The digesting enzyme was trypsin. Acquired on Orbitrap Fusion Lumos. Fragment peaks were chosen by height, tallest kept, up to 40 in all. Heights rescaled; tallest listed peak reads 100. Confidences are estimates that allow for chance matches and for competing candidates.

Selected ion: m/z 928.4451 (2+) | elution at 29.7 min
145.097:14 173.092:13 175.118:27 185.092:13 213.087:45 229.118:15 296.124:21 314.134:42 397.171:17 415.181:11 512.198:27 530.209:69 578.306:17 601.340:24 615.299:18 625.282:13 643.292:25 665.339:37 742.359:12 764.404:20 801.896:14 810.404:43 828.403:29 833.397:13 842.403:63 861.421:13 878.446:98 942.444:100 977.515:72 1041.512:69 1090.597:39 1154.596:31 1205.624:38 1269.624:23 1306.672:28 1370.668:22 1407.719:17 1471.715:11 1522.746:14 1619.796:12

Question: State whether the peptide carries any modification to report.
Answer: Yes. Mods: oxidation on M15.

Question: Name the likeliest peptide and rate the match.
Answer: {"ATPDTTDLVNYSGAM(+15.99)KR": "near certain"}

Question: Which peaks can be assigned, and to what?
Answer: a_2 (145.097); b_2 (173.092); y_1 (175.118); int(PD-CO) (185.092); int(PD) (213.087); int(DL) (229.118); int(TPD-H2O) (296.124); int(TPD) (314.134); int(TPDT) (415.181); int(PDTTD) (530.209); y_5 (578.306); y_6-CH4SO (601.340); int(PDTTDL) (643.292); y_6 (665.339); y_7-CH4SO (764.404); y_15-CH4SO 2+ (810.404); y_7 (828.403); y_15-H2O 2+ (833.397); y_15 2+ (842.403); y_8-CH4SO (878.446); y_8 (942.444); y_9-CH4SO (977.515); y_9 (1041.512); y_10-CH4SO (1090.597); y_10 (1154.596); y_11-CH4SO (1205.624); y_11 (1269.624); y_12-CH4SO (1306.672); y_12 (1370.668); y_13-CH4SO (1407.719); y_13 (1471.715); y_14-CH4SO (1522.746); y_15-CH4SO (1619.796)

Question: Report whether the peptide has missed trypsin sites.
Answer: Yes, 1: after K16.

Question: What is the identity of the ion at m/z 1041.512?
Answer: You are looking at y_9 at m/z 1041.512, which corresponds to the last 9 residues (VNYSGAMKR), charge 1+.